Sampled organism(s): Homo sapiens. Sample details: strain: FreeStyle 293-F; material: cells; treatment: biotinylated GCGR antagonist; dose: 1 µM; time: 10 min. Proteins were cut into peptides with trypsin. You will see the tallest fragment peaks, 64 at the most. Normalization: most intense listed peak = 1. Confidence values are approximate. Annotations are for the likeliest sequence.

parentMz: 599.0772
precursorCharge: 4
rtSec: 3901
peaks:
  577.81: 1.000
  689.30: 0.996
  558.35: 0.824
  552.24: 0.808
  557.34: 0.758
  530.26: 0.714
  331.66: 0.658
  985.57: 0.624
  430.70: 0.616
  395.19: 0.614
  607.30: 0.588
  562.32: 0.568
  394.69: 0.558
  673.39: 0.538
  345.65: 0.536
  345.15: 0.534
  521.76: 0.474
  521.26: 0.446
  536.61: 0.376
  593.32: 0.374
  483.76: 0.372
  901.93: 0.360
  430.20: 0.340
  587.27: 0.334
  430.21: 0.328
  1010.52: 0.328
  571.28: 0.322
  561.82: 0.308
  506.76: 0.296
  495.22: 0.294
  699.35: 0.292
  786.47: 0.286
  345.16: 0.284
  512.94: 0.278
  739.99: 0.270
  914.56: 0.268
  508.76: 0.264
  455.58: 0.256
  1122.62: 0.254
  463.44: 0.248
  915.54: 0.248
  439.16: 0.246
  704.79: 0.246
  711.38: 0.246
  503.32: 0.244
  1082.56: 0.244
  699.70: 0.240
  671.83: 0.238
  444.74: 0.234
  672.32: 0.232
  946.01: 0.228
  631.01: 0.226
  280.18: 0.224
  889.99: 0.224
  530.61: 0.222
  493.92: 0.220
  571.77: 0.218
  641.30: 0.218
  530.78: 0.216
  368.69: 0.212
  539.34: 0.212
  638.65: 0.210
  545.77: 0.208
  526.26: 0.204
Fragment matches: {"673.39": "y6", "786.47": "y7 +L", "985.57": "y10 +AGA", "1122.62": "y11 +H", "561.82": "y11++", "495.22": "b4", "552.24": "b5 +G", "689.30": "b6 +H", "345.16": "b6++", "394.69": "b7++ +V", "430.21": "b8++ +A", "530.26": "b10++ +LS", "493.92": "b14+++", "512.94": "b15+++ +G", "536.61": "b16+++ +A", "593.32": "b18+++ +LG", "946.01": "b19++ +I", "631.01": "b19+++", "1010.52": "b20++ +E", "521.26": "b10-H2O++", "577.81": "b11-H2O++", "521.76": "b10-H2O++ iso1"}
Possible peptides:
* HEDLGHVALSLVHAGALGIEQVK [firm, 99%]
Modifications: none | Theoretical neutral mass: 2392.2863 Da | Precursor error: -2.8 ppm | Share of listed intensity explained: 41% | Residues whose order the peaks leave open: H1-L4, L9-S10, L11-V12, Q21-K23